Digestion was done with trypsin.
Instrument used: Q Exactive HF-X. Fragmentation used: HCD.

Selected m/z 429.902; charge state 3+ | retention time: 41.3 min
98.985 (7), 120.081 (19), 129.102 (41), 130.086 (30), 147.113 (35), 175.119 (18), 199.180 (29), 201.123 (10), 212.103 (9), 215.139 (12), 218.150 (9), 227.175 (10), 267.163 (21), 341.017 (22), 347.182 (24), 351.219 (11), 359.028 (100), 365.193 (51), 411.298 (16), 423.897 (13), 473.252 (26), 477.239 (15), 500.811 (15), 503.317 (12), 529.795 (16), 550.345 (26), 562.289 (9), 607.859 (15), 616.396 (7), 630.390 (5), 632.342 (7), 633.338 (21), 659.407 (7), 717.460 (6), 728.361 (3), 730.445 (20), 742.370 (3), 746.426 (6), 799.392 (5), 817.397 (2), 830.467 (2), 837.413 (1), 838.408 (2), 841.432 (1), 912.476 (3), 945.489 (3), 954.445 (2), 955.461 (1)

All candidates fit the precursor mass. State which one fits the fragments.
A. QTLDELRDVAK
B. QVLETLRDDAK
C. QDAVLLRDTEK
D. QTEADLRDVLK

Final answer: A, QTLDELRDVAK. Tally of matched b and y ions: 7 for A, 2 for B, 1 for C and 3 for D.

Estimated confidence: near certain
Peak annotations:
129.102	y1-H2O
130.086	y1-NH3
147.113	y1
201.123	y2-NH3
212.103	b2-H2O
218.150	y2
351.219	y6 2+
423.897	precursor-H2O 3+
473.252	y8 2+
477.239	b8-H2O 2+
529.795	y9 2+
562.289	b10-H2O 2+
830.467	y7
945.489	y8
954.445	b8-NH3